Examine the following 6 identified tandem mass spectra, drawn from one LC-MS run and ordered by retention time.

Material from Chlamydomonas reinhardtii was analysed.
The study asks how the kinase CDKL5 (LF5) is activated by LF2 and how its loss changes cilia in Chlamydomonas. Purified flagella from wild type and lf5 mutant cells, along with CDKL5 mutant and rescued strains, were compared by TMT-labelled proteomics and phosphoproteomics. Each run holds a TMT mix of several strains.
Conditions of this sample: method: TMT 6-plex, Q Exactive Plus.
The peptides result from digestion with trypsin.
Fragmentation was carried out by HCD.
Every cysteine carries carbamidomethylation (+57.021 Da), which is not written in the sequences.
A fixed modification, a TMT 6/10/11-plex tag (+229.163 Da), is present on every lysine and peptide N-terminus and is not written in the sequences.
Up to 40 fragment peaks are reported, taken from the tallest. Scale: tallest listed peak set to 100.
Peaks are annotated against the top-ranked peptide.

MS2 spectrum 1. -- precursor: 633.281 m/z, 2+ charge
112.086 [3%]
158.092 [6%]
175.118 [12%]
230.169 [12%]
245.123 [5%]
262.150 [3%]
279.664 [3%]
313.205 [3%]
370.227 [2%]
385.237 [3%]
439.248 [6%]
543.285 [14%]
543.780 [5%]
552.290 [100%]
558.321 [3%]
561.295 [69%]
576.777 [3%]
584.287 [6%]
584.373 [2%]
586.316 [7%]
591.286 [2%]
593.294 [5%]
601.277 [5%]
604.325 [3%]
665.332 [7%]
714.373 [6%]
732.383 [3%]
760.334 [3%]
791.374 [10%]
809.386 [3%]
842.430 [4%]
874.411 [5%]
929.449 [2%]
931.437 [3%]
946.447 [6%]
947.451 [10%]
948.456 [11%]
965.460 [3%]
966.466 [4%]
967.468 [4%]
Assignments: Imm-R-NH3 = 112.086 | y1-NH3 = 158.092 | y1 = 175.118 | intact tag = 230.169 | y2-NH3 = 245.123 | y2 = 262.150 | b2-CH4SO = 370.227 | p-H3PO4²⁺ = 584.287 | p-CH4SO²⁺ = 601.277 | y5 = 665.332 | y7-H3PO4 = 791.374
Best hit: M(+15.99)GS(+79.97)FQQSR (0.90)
Protein: Uncharacterized protein (CHLRE_13g603050v5, A0A2K3D186) | Protein positions: 459-466

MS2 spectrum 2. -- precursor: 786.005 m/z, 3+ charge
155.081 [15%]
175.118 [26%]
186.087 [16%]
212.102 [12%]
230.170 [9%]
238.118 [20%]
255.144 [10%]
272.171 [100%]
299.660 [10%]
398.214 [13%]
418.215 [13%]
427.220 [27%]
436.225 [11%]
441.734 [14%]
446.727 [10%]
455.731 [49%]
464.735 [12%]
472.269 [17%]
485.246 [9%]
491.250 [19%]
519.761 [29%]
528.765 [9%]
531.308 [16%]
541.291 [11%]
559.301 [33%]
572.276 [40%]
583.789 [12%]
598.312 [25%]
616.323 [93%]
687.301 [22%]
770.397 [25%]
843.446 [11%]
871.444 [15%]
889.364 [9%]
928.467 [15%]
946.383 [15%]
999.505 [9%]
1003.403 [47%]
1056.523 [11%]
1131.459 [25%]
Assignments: int(GP) = 155.081 | y1 = 175.118 | int(GAG) = 186.087 | int(GPG) = 212.102 | intact tag = 230.170 | y2-NH3 = 255.144 | y2 = 272.171 | y4-H3PO4 = 398.214 | b4 = 472.269 | y5-H3PO4 = 485.246 | a5 = 531.308 | b5-H2O = 541.291 | b5 = 559.301 | y6-H3PO4 = 572.276 | b6-H2O = 598.312 | b6 = 616.323 | y7-H3PO4 = 687.301 | b8 = 770.397 | a9 = 843.446 | b9 = 871.444 | y9-H3PO4 = 889.364 | b10 = 928.467 | y10-H3PO4 = 946.383 | b11 = 999.505 | y11-H3PO4 = 1003.403 | b12 = 1056.523 | y13-H3PO4 = 1131.459
Best hit: AGGGSGPGTGAGAGAGGSDDSSGS(+79.97)PR (0.95)
Protein: Uncharacterized protein (CHLRE_05g244500v5, A0A2K3DS90) | Protein positions: 792-817

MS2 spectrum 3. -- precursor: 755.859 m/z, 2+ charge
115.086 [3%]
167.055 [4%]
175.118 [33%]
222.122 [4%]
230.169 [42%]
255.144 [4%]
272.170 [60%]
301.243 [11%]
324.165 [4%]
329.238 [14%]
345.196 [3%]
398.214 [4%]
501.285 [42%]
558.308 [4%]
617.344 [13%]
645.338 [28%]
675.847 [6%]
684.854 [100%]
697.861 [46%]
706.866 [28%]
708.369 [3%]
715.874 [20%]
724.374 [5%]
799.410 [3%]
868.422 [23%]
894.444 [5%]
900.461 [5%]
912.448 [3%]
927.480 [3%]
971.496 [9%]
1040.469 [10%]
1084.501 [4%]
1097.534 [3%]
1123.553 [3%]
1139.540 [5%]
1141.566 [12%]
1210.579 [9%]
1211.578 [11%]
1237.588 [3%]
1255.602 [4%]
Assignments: y1 = 175.118 | intact tag = 230.169 | y2-NH3 = 255.144 | y2 = 272.170 | a1 = 301.243 | b1 = 329.238 | b3 = 501.285 | b4 = 558.308 | a5 = 617.344 | b5 = 645.338 | p-H3PO4²⁺ = 706.866 | b6-H2O = 724.374 | b7 = 799.410 | b8 = 900.461 | y10-H3PO4 = 912.448 | b9 = 971.496 | y12-H3PO4 = 1084.501 | b11-H3PO4 = 1141.566
Best hit: VGDGSPGTATS(+79.97)PR (0.98)
Protein: Serine aminopeptidase S33 domain-containing protein (CHLRE_07g328950v5, A0A2K3DJQ4) | Protein positions: 614-626

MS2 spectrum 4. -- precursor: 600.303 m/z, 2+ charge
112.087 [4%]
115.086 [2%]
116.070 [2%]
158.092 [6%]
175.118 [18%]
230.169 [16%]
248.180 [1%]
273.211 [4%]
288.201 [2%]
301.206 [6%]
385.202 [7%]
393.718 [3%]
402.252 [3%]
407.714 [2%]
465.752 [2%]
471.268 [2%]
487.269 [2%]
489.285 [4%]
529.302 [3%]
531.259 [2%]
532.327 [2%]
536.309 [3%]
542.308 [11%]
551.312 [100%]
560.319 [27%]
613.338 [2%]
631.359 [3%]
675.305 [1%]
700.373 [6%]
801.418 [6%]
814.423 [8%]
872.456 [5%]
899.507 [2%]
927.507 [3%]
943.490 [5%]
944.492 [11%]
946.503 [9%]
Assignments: Imm-R-NH3 = 112.087 | y1-NH3 = 158.092 | y1 = 175.118 | intact tag = 230.169 | a1 = 273.211 | y2 = 288.201 | b1 = 301.206 | b2 = 402.252 | b3 = 489.285 | a4 = 532.327 | b4-H2O = 542.308 | p-H3PO4²⁺ = 551.312 | b4 = 560.319 | y6-H3PO4 = 613.338 | b5 = 631.359 | b6-H3PO4 = 700.373 | y8-H3PO4 = 801.418 | b7-H3PO4 = 814.423 | b8-H3PO4 = 927.507
Best hit: ATSAAS(+79.97)NLR (0.99)
Protein: EF-hand domain-containing protein (CHLRE_09g399215v5, A0A2K3DEV8) | Protein positions: 946-954

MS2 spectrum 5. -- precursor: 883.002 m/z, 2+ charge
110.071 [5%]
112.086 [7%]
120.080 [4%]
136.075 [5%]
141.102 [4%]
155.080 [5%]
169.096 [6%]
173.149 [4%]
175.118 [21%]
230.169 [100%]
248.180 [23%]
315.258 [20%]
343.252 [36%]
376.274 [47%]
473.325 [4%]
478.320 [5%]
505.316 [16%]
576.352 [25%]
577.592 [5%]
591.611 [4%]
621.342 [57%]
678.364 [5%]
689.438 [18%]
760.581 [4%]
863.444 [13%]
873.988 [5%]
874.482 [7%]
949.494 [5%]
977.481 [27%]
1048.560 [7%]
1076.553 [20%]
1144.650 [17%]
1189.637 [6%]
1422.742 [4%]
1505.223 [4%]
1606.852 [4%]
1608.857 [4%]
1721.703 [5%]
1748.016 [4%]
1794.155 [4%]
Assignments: Imm-Y = 136.075 | intact tag = 230.169 | a1 = 315.258 | b1 = 343.252 | y1 = 376.274 | a2 = 478.320 | y2 = 505.316 | y3 = 576.352 | b3 = 621.342 | b4 = 678.364 | y4 = 689.438 | b6 = 863.444 | p-H2O²⁺ = 873.988 | p-NH3²⁺ = 874.482 | a7 = 949.494 | b7 = 977.481 | a8 = 1048.560 | b8 = 1076.553 | y9 = 1144.650 | b9 = 1189.637 | y11 = 1422.742
Best hit: LYDGANNVIAEK (0.99)

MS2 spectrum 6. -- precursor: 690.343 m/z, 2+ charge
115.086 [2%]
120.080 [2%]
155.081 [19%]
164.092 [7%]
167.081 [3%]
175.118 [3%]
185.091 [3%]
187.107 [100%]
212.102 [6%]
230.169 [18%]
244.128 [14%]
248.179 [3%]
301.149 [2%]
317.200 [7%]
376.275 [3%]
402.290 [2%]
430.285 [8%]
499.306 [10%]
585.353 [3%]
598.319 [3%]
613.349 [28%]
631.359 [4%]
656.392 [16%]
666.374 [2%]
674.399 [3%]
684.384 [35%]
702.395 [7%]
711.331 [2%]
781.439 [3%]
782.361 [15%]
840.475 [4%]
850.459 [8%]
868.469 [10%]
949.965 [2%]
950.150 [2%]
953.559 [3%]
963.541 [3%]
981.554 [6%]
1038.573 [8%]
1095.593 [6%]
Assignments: int(GP) = 155.081 | int(PS-H2O) = 167.081 | int(PS) = 185.091 | y2 = 187.107 | int(GGP) = 212.102 | intact tag = 230.169 | y3 = 244.128 | y4 = 301.149 | b1 = 317.200 | a2 = 402.290 | b2 = 430.285 | b3-H3PO4 = 499.306 | y7 = 598.319 | b4-H3PO4 = 613.349 | b5-H3PO4 = 684.384 | b4 = 711.331 | b6-H3PO4 = 781.439 | b5 = 782.361 | b7-H3PO4 = 868.469 | b8-H3PO4 = 981.554 | b9-H3PO4 = 1038.573 | b10-H3PO4 = 1095.593
Best hit: SLS(+79.97)NAPSLGGPA (0.99)
Protein: UspA domain-containing protein (CHLRE_13g565250v5, A0A2K3CZ86) | Protein positions: 212-223